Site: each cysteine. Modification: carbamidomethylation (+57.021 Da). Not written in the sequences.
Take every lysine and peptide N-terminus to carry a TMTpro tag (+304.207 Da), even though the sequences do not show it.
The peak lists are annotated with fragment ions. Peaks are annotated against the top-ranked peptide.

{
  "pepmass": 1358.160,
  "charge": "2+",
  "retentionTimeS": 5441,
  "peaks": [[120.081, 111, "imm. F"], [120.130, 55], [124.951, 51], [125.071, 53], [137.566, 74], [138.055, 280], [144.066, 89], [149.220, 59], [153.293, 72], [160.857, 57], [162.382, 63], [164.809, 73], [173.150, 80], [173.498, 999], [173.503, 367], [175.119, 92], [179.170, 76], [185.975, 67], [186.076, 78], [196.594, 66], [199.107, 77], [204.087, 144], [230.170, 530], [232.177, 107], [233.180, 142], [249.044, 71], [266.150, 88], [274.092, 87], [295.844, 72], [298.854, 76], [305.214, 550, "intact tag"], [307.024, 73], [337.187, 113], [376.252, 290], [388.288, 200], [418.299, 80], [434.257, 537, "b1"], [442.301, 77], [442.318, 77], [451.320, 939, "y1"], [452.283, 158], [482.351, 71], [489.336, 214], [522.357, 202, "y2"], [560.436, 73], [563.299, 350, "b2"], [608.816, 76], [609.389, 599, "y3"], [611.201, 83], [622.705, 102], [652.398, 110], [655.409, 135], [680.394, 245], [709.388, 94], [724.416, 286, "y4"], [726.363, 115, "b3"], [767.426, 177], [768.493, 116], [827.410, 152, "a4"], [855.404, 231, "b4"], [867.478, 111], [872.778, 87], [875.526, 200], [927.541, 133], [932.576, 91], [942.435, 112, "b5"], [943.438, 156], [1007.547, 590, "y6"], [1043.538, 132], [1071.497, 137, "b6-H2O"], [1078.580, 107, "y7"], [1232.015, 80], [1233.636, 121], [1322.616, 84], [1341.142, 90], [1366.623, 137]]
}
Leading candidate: EEYESFFEGQSAPWDSAK (near certain)
Formula: C111[13C]14H177N23[15N]4O40; Theoretical neutral mass: 2714.2997 Da; Matched intensity: 38%; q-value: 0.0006; Protein match: protein-tyrosine-phosphatase (Ptprm, A0A0G2K8V0); Neutral mass: 2714.305 Da; Residues whose order the peaks leave open: F6-S11, P13-W14

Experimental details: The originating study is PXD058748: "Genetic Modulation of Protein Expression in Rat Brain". Sample from Rattus norvegicus. Experimental condition: material: whole brain. The protease used was trypsin. The instrument was Orbitrap Fusion, and the fragmentation method was HCD.